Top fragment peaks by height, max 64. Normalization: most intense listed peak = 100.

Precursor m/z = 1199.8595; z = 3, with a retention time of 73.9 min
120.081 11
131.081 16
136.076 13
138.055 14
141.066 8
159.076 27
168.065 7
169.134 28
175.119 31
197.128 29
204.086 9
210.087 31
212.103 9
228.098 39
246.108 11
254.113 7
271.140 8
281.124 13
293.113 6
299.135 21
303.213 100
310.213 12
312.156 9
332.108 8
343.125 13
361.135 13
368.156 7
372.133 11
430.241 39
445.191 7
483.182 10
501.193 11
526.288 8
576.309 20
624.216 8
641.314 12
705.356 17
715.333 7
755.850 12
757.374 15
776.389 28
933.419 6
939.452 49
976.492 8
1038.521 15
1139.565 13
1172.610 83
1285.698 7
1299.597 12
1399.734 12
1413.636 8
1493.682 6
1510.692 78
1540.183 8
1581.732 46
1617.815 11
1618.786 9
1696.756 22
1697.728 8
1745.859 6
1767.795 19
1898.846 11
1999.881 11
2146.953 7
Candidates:
- GTSASDPVLTDDYEFTMADAPNC(cam)TVYAETGDKR: secure
Modifications: carbamidomethylation on C23 | Formula: C151H229N39O59S2 | Monoisotopic mass: 3596.5559 Da | Share of listed intensity explained: 70% | Protein: Conserved domain protein (TDE_0571, Q73Q72) | Residues: 269-301 | Taxon: Treponema denticola | Precursor neutral mass: 3596.557 Da
Assignments: 120.081 [immonium F], 131.081 [a2], 136.076 [immonium Y], 141.066 [b2-H2O], 159.076 [b2], 169.134 [int PV-CO], 175.119 [y1], 197.128 [int PV], 212.103 [int PN], 228.098 [b3-H2O], 246.108 [b3], 293.113 [int YE], 299.135 [b4-H2O], 303.213 [y2], 310.213 [int PVL], 312.156 [int DPV], 332.108 [int TDD], 361.135 [int SASD], 372.133 [int PNC(cam)], 445.191 [int LTDD], 501.193 [b6-H2O], 526.288 [int PVLTD], 576.309 [y5], 641.314 [int PVLTDD], 705.356 [y6], 755.850 [y13 2+], 776.389 [y7], 939.452 [y8], 1038.521 [y9], 1139.565 [y10], 1299.597 [y11], 1413.636 [y12], 1510.692 [y13], 1540.183 [y27 2+], 1581.732 [y14], 1696.756 [y15], 1767.795 [y16], 1898.846 [y17], 1999.881 [y18], 2146.953 [y19]

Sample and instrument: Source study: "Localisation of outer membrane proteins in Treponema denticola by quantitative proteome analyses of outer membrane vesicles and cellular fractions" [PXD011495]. The sample derives from Treponema denticola ATCC 35405. Sample conditions: strain: ATCC 35405. The protease used was trypsin. The mass spectrometer was Q Exactive.